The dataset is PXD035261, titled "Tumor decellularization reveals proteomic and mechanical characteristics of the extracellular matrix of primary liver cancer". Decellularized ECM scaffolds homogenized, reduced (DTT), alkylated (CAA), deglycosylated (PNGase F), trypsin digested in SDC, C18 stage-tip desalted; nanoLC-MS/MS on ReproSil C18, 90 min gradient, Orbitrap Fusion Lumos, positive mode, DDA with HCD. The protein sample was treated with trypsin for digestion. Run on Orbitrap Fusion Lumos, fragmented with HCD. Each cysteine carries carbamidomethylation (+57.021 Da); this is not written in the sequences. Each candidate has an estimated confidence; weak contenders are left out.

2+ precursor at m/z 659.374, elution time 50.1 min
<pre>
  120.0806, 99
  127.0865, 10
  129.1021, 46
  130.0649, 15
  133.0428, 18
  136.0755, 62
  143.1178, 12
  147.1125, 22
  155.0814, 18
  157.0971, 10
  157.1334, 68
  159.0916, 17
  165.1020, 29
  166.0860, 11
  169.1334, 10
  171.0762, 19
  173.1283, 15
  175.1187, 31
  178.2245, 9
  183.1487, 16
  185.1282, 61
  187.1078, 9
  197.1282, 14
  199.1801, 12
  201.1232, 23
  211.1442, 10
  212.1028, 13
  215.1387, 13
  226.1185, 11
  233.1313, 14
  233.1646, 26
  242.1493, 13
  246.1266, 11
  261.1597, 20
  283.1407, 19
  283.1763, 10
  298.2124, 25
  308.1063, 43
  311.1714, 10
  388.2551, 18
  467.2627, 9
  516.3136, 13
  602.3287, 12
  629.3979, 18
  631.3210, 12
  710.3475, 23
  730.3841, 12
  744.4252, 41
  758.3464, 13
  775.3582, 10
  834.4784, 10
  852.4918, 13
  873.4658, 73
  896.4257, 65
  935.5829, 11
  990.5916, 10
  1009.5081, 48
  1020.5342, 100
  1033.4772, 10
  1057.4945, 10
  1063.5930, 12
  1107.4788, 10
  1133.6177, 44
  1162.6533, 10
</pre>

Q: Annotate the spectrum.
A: 147.1125 -> y1, 388.2551 -> y4, 516.3136 -> y5, 629.3979 -> y6, 744.4252 -> y7, 873.4658 -> y8, 1020.5342 -> y9, 1133.6177 -> y10, 185.1282 -> b2, 298.2124 -> b3, 129.1021 -> y1-H2O, 157.1334 -> a2, 242.1493 -> AAV internal, 120.0806 -> imm F

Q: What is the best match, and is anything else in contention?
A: AIIFEDLQAAVK, probability 99%

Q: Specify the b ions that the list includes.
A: b2 and b3.

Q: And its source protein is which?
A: Uncharacterized protein C20orf204 (C20orf204, A0A1B0GTL2), residues 39 to 50.